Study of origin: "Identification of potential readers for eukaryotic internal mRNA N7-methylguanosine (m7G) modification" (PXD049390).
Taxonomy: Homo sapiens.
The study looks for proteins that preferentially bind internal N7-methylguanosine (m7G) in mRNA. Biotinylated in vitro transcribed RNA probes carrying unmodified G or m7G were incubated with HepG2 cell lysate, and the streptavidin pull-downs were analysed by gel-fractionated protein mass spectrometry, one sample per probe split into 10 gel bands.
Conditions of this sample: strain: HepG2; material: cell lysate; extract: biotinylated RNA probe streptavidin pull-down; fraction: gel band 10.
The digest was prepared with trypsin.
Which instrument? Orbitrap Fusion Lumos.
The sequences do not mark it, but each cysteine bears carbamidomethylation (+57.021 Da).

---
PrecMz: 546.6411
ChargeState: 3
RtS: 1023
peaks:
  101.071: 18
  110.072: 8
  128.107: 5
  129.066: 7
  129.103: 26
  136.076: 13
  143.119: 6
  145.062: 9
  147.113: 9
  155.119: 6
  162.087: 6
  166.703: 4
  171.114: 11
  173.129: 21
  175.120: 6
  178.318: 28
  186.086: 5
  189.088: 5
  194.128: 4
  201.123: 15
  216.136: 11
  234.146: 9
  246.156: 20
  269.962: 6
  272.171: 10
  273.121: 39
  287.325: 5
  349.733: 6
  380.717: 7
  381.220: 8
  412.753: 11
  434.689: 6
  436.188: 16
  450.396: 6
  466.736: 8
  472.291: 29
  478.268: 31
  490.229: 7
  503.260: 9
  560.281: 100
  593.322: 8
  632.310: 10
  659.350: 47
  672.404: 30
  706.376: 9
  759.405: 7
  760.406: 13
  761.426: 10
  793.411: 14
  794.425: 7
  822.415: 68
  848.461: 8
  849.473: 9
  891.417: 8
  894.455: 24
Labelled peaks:
147.11	y(1)
234.15	y(2)
381.22	y(3)
478.27	y(4)
706.38	y(6)
793.41	y(7)
894.46	y(8)
216.14	b(2)
129.10	y(1)-H2O
Proposed sequence: SKSKITVTSEVPFSK (strong)
Modifications: none
Explained intensity: 17%
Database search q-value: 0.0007
From protein: Large ribosomal subunit protein eL22 (RPL22, P35268)
Location: 66-80
Organism: Homo sapiens
Precursor neutral mass: 1636.901 Da
Stretches of unproven order: S1-K2, S3-V7, E10-V11